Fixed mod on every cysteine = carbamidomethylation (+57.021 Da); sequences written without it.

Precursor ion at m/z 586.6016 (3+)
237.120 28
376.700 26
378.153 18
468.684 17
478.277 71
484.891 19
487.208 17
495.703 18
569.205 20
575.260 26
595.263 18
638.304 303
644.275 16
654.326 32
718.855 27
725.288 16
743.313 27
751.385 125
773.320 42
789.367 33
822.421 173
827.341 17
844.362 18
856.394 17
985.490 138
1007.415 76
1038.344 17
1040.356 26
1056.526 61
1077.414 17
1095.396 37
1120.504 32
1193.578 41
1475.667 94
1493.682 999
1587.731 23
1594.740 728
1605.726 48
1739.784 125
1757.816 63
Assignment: YTGENHAYALCGFVR (secure)
PTMs: only the fixed ones | Elemental formula: C78H112N22O23S | Calculated monoisotopic mass: 1756.7991 Da | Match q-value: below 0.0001 | Taxon: Periconia digitata
Explained peaks: 237.120 a2; 378.153 b7-H2O^2+; 478.277 y4; 495.703 b9-NH3^2+; 638.304 y5; 654.326 y11^2+; 718.855 y12^2+; 751.385 y6; 773.320 b7; 789.367 y14-NH3^2+; 822.421 y7; 985.490 y8; 1007.415 b9; 1056.526 y9; 1120.504 b10; 1193.578 y10; 1475.667 y13-H2O; 1493.682 y13; 1594.740 y14

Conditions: This sample is of Periconia digitata origin. Sample conditions: strain: Y3 (CNCM I-4278); material: mycelium. The digest was prepared with trypsin. Measured on timsTOF Pro.